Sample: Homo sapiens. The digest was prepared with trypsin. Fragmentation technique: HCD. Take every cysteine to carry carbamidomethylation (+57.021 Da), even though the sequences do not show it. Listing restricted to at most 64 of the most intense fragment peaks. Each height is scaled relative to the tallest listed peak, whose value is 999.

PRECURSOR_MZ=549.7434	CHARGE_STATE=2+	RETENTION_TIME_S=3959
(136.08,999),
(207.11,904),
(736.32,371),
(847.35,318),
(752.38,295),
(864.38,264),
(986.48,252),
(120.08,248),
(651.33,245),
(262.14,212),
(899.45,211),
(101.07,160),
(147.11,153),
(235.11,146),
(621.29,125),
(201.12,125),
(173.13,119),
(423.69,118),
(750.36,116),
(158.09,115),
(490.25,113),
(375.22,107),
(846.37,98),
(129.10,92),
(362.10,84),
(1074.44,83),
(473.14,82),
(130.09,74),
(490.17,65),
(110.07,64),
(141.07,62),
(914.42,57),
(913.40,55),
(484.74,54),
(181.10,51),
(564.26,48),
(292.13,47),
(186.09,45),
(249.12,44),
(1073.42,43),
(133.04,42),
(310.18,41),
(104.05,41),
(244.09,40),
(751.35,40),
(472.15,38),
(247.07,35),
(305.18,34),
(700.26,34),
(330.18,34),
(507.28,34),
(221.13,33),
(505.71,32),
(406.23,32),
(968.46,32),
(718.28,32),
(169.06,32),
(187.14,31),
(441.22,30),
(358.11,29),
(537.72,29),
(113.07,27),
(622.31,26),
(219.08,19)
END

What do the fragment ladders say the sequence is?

Precursor m/z 549.7434, charge 2+, neutral mass 1097.472 Da.

y series read C-terminus first; origin at water plus a proton (19.018):
y1 147.11: +128.09 = K
y2 262.14: +115.03 = D
y3 375.22: +113.08 = L/I
y4 490.25: +115.03 = D
y5 621.29: +131.04 = M
y6 736.32: +115.03 = D
y7 864.38: +128.06 = Q
From the end of the y ladder to the whole peptide (MH+): 234.10 = a mass that would fit A + Y, or F + S, or H + P

These singly charged ions give only part of the sequence: (234.10 Da)QDMDLDK. I and L are not distinguished.

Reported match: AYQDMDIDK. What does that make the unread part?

234.10: AY, 234.100 by calculation
The whole peptide comes to 1097.470 Da, against 1097.472 measured.

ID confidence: high
Labelled peaks: 101.07 immonium Q, 104.05 immonium M, 129.10 y1-H2O, 130.09 y1-NH3, 136.08 immonium Y, 147.11 y1, 207.11 a2, 219.08 int(DM-CO), 235.11 b2, 244.09 int(QD), 247.07 int(DM), 262.14 y2, 292.13 int(YQ), 362.10 int(DMD), 375.22 y3, 423.69 y7-H2O²⁺, 490.25 y4, 505.71 y8-NH3²⁺, 621.29 y5, 736.32 y6, 846.37 y7-H2O, 847.35 y7-NH3, 864.38 y7